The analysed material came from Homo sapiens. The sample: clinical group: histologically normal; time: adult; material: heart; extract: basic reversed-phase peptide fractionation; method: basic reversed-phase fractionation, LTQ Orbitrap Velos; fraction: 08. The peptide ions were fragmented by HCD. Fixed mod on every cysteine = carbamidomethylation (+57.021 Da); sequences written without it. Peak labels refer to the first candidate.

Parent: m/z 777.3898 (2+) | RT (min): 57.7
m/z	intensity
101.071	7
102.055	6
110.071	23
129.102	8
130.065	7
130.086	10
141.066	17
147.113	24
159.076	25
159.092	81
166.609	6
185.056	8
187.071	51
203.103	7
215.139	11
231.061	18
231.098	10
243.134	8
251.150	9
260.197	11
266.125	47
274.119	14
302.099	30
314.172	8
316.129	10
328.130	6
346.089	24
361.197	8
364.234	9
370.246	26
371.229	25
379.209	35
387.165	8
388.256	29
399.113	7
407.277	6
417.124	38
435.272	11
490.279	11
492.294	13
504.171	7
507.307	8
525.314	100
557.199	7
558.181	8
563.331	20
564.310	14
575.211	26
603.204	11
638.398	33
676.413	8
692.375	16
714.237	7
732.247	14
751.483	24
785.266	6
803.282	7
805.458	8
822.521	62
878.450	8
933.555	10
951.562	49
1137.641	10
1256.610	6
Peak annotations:
m/z 525.314: y4
m/z 159.092: imm. W
m/z 822.521: y7
m/z 187.071: b2
m/z 951.562: y8
m/z 266.125: internal HQ
m/z 417.124: b4
m/z 379.209: internal IHQ
m/z 638.398: y5
m/z 302.099: b3
m/z 388.256: y3
m/z 575.211: a5
m/z 370.246: y3-H2O
m/z 159.076: a2
m/z 371.229: y3-NH3
m/z 346.089: internal DDD
m/z 751.483: y6
m/z 147.113: y1
m/z 110.071: imm. H
m/z 231.061: internal DD
m/z 732.247: b6
m/z 492.294: internal LIHQ
m/z 435.272: internal ALIH
m/z 603.204: b5
m/z 260.197: y2
m/z 1137.641: y9
m/z 316.129: internal WE
m/z 130.086: y1-NH3
m/z 933.555: y8-H2O
m/z 251.150: internal IH
m/z 364.234: internal LIH
m/z 129.102: y1-H2O
m/z 314.172: internal EAL
m/z 507.307: y4-H2O
m/z 387.165: internal WEA
m/z 714.237: b6-H2O
m/z 101.071: imm. Q
m/z 399.113: b4-H2O
m/z 803.282: b7
m/z 785.266: b7-H2O
m/z 102.055: imm. E
First choice: ADDDWEALIHQLK (0.99)
Mods: none; Elemental formula: C69H104N18O23; Calculated monoisotopic mass: 1552.7522 Da; Cleavages seen: 11 of 12; Protein's organism: Homo sapiens; Precursor neutral mass: 1552.765 Da; Order taken from the database: A1-D2